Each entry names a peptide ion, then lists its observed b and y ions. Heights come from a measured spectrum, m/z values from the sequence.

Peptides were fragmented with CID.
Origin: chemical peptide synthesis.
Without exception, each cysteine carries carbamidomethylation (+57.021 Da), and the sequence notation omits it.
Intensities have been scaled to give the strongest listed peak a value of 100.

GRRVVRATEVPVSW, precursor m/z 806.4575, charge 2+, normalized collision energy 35
#1 292.129 = 23 [y(2)]
#2 370.231 = 6 [b(3)]
#3 391.198 = 2 [y(3)]
#4 398.257 = 2 [b(7)^2+]
#5 469.299 = 7 [b(4)]
#6 488.250 = 74 [y(4)]
#7 513.302 = 37 [b(9)^2+]
#8 522.777 = 2 [y(9)^2+]
#9 562.836 = 52 [b(10)^2+]
#10 568.368 = 10 [b(5)]
#11 572.311 = 3 [y(10)^2+]
#12 587.319 = 52 [y(5)]
#13 611.362 = 12 [b(11)^2+]
#14 660.897 = 26 [b(12)^2+]
#15 699.896 = 100 [y(12)^2+]
#16 704.413 = 60 [b(13)^2+]
#17 724.469 = 28 [b(6)]
#18 777.947 = 33 [y(13)^2+]
#19 795.506 = 5 [b(7)]
#20 817.409 = 4 [y(7)]
#21 888.446 = 14 [y(8)]
#22 896.554 = 2 [b(8)]
#23 1025.596 = 23 [b(9)]
#24 1044.547 = 11 [y(9)]
#25 1124.665 = 9 [b(10)]
#26 1143.616 = 11 [y(10)]
#27 1242.684 = 39 [y(11)]
#28 1320.786 = 1 [b(12)]
#29 1398.785 = 33 [y(12)]
#30 1407.818 = 1 [b(13)]
#31 1554.886 = 1 [y(13)]

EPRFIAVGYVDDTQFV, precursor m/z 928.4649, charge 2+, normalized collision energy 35
#1 265.155 = 3 [y(2)]
#2 383.204 = 2 [b(3)]
#3 393.213 = 4 [y(3)]
#4 494.261 = 4 [y(4)]
#5 530.272 = 2 [b(4)]
#6 609.288 = 3 [y(5)]
#7 624.325 = 1 [b(11)^2+]
#8 643.356 = 20 [b(5)]
#9 681.838 = 1 [b(12)^2+]
#10 714.393 = 28 [b(6)]
#11 724.315 = 17 [y(6)]
#12 732.362 = 7 [b(13)^2+]
#13 796.391 = 73 [b(14)^2+]
#14 813.462 = 62 [b(7)]
#15 815.417 = 6 [y(14)^2+]
#16 823.383 = 30 [y(7)]
#17 863.944 = 5 [y(15)^2+]
#18 869.925 = 100 [b(15)^2+]
#19 870.483 = 100 [b(8)]
#20 986.447 = 8 [y(8)]
#21 1033.547 = 21 [b(9)]
#22 1043.468 = 65 [y(9)]
#23 1132.615 = 30 [b(10)]
#24 1142.536 = 35 [y(10)]
#25 1213.573 = 33 [y(11)]
#26 1247.642 = 11 [b(11)]
#27 1326.658 = 2 [y(12)]
#28 1362.669 = 9 [b(12)]
#29 1463.717 = 9 [b(13)]
#30 1473.726 = 2 [y(13)]
#31 1591.775 = 8 [b(14)]
#32 1629.827 = 1 [y(14)]

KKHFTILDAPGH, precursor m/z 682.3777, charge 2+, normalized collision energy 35
#1 213.098 = 8 [y(2)]
#2 257.197 = 14 [b(2)]
#3 305.153 = 1 [y(6)^2+]
#4 310.151 = 54 [y(3)]
#5 378.232 = 1 [b(6)^2+]
#6 381.188 = 60 [y(4)]
#7 394.256 = 5 [b(3)]
#8 412.219 = 1 [y(8)^2+]
#9 434.774 = 1 [b(7)^2+]
#10 492.287 = 1 [b(8)^2+]
#11 496.215 = 17 [y(5)]
#12 541.325 = 12 [b(4)]
#13 554.283 = 45 [y(10)^2+]
#14 576.332 = 6 [b(10)^2+]
#15 604.843 = 10 [b(11)^2+]
#16 609.299 = 43 [y(6)]
#17 618.330 = 44 [y(11)^2+]
#18 642.372 = 11 [b(5)]
#19 722.383 = 15 [y(7)]
#20 755.456 = 29 [b(6)]
#21 823.431 = 32 [y(8)]
#22 868.540 = 24 [b(7)]
#23 970.499 = 32 [y(9)]
#24 983.567 = 100 [b(8)]
#25 1054.604 = 76 [b(9)]
#26 1107.558 = 53 [y(10)]
#27 1151.657 = 5 [b(10)]
#28 1208.679 = 28 [b(11)]
#29 1235.653 = 3 [y(11)]

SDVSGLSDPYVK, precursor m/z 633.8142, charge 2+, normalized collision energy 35
#1 203.066 = 2 [b(2)]
#2 246.181 = 7 [y(2)]
#3 302.135 = 12 [b(3)]
#4 389.167 = 15 [b(4)]
#5 409.245 = 2 [y(3)]
#6 411.224 = 1 [y(7)^2+]
#7 446.188 = 8 [b(5)]
#8 483.251 = 3 [y(9)^2+]
#9 506.297 = 41 [y(4)]
#10 532.785 = 38 [y(10)^2+]
#11 559.272 = 53 [b(6)]
#12 590.298 = 1 [y(11)^2+]
#13 621.324 = 46 [y(5)]
#14 646.304 = 14 [b(7)]
#15 708.356 = 100 [y(6)]
#16 761.331 = 28 [b(8)]
#17 821.440 = 25 [y(7)]
#18 878.462 = 50 [y(8)]
#19 965.494 = 67 [y(9)]
#20 1021.447 = 10 [b(10)]
#21 1064.562 = 3 [y(10)]
#22 1120.516 = 44 [b(11)]
#23 1179.589 = 1 [y(11)]

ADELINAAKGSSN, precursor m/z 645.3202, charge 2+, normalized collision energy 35
#1 187.071 = 1 [b(2)]
#2 220.093 = 10 [y(2)]
#3 282.143 = 1 [y(6)^2+]
#4 307.125 = 1 [y(3)]
#5 316.114 = 10 [b(3)]
#6 364.146 = 14 [y(4)]
#7 429.198 = 31 [b(4)]
#8 431.225 = 1 [y(9)^2+]
#9 487.767 = 1 [y(10)^2+]
#10 492.241 = 35 [y(5)]
#11 492.261 = 35 [b(10)^2+]
#12 535.777 = 10 [b(11)^2+]
#13 542.282 = 43 [b(5)]
#14 552.288 = 11 [y(11)^2+]
#15 563.278 = 54 [y(6)]
#16 579.293 = 7 [b(12)^2+]
#17 609.802 = 2 [y(12)^2+]
#18 634.315 = 17 [y(7)]
#19 656.325 = 5 [b(6)]
#20 727.362 = 25 [b(7)]
#21 748.358 = 100 [y(8)]
#22 798.399 = 32 [b(8)]
#23 861.442 = 37 [y(9)]
#24 926.494 = 31 [b(9)]
#25 974.527 = 8 [y(10)]
#26 983.516 = 8 [b(10)]
#27 1070.548 = 41 [b(11)]
#28 1103.569 = 1 [y(11)]
#29 1157.580 = 18 [b(12)]

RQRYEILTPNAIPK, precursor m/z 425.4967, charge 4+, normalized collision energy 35
#1 143.087 = 1 [b(2)^2+]
#2 147.113 = 2 [y(1)]
#3 147.761 = 1 [b(3)^3+]
#4 179.128 = 1 [y(3)^2+]
#5 214.647 = 2 [y(4)^2+]
#6 221.138 = 1 [b(3)^2+]
#7 244.166 = 44 [y(2)]
#8 245.130 = 5 [b(5)^3+]
#9 282.824 = 1 [b(6)^3+]
#10 285.167 = 1 [b(2)]
#11 302.669 = 1 [b(4)^2+]
#12 320.195 = 80 [y(6)^2+]
#13 320.519 = 80 [b(7)^3+]
#14 354.201 = 27 [b(8)^3+]
#15 357.250 = 22 [y(3)]
#16 367.191 = 8 [b(5)^2+]
#17 370.719 = 2 [y(7)^2+]
#18 386.552 = 8 [b(9)^3+]
#19 423.733 = 1 [b(6)^2+]
#20 424.567 = 1 [b(10)^3+]
#21 427.261 = 1 [y(8)^2+]
#22 428.287 = 8 [y(4)]
#23 441.268 = 1 [b(3)]
#24 448.246 = 27 [b(11)^3+]
#25 480.275 = 66 [b(7)^2+]
#26 483.803 = 1 [y(9)^2+]
#27 485.940 = 10 [b(12)^3+]
#28 514.959 = 1 [y(13)^3+]
#29 518.291 = 1 [b(13)^3+]
#30 530.799 = 100 [b(8)^2+]
#31 542.330 = 15 [y(5)]
#32 548.324 = 1 [y(10)^2+]
#33 579.325 = 1 [b(9)^2+]
#34 604.331 = 1 [b(4)]
#35 636.346 = 10 [b(10)^2+]
#36 639.382 = 19 [y(6)]
#37 671.865 = 17 [b(11)^2+]
#38 728.407 = 1 [b(12)^2+]
#39 733.374 = 1 [b(5)]
#40 740.430 = 1 [y(7)]
#41 771.936 = 1 [y(13)^2+]

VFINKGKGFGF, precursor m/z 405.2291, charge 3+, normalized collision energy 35
#1 166.086 = 2 [y(1)]
#2 223.108 = 1 [y(2)]
#3 247.144 = 11 [b(2)]
#4 301.687 = 1 [b(5)^2+]
#5 306.661 = 1 [y(6)^2+]
#6 330.197 = 1 [b(6)^2+]
#7 360.228 = 1 [b(3)]
#8 370.176 = 1 [y(3)]
#9 370.708 = 1 [y(7)^2+]
#10 427.198 = 1 [y(4)]
#11 427.730 = 3 [y(8)^2+]
#12 474.271 = 1 [b(4)]
#13 484.272 = 100 [y(9)^2+]
#14 496.290 = 1 [b(9)^2+]
#15 524.801 = 2 [b(10)^2+]
#16 555.293 = 1 [y(5)]
#17 557.806 = 29 [y(10)^2+]
#18 602.366 = 1 [b(5)]
#19 612.314 = 1 [y(6)]
#20 659.388 = 1 [b(6)]
#21 740.409 = 1 [y(7)]
#22 844.504 = 1 [b(8)]
#23 854.452 = 1 [y(8)]
#24 967.536 = 1 [y(9)]

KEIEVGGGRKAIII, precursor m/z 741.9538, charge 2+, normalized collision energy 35
#1 245.186 = 1 [y(2)]
#2 258.145 = 3 [b(2)]
#3 357.195 = 2 [b(7)^2+]
#4 358.270 = 1 [y(3)]
#5 371.229 = 3 [b(3)]
#6 414.277 = 1 [y(8)^2+]
#7 429.307 = 1 [y(4)]
#8 492.322 = 2 [y(10)^2+]
#9 500.271 = 4 [b(4)]
#10 527.804 = 3 [b(10)^2+]
#11 556.843 = 2 [y(11)^2+]
#12 557.402 = 3 [y(5)]
#13 563.322 = 9 [b(11)^2+]
#14 599.340 = 9 [b(5)]
#15 613.385 = 17 [y(12)^2+]
#16 619.864 = 56 [b(12)^2+]
#17 656.361 = 3 [b(6)]
#18 676.406 = 100 [b(13)^2+]
#19 677.906 = 18 [y(13)^2+]
#20 713.383 = 3 [b(7)]
#21 713.503 = 3 [y(6)]
#22 770.404 = 3 [b(8)]
#23 770.525 = 3 [y(7)]
#24 827.546 = 7 [y(8)]
#25 884.568 = 39 [y(9)]
#26 926.505 = 3 [b(9)]
#27 983.636 = 23 [y(10)]
#28 1054.600 = 3 [b(10)]
#29 1112.679 = 11 [y(11)]
#30 1125.637 = 3 [b(11)]
#31 1225.763 = 8 [y(12)]
#32 1238.722 = 2 [b(12)]
#33 1351.806 = 1 [b(13)]
#34 1354.805 = 2 [y(13)]